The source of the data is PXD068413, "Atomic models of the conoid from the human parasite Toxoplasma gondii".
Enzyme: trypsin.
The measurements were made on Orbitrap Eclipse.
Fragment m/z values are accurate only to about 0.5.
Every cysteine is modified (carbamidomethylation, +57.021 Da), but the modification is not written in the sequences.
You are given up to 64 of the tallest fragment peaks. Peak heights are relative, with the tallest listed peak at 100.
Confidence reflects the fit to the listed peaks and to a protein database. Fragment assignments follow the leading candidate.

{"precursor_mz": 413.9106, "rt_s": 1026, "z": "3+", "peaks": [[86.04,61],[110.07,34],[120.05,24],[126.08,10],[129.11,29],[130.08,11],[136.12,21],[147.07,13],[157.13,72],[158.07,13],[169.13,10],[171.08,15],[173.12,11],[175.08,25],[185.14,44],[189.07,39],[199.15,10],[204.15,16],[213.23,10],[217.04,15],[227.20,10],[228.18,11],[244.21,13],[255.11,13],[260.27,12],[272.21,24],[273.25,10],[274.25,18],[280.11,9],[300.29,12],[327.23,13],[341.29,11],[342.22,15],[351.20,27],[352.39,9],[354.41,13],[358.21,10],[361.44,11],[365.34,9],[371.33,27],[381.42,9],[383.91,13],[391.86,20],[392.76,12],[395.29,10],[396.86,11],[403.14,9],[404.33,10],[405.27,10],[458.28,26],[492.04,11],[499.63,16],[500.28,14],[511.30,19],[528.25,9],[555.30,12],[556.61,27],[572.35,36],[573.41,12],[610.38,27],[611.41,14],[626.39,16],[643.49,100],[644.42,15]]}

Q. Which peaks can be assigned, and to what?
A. [(175.08, "y(1) +R"), (272.21, "y(2) +P"), (157.13, "y(1)-H2O"), (556.61, "y(10)^2+ or y(5)"), (86.04, "imm L/I")]

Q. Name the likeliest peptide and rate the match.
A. QIEKKGGQVPR
P(correct): 98%
Next best: none

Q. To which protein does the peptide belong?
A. Uncharacterized protein (TGME49_299100, S8GIE1), residues 311 to 321.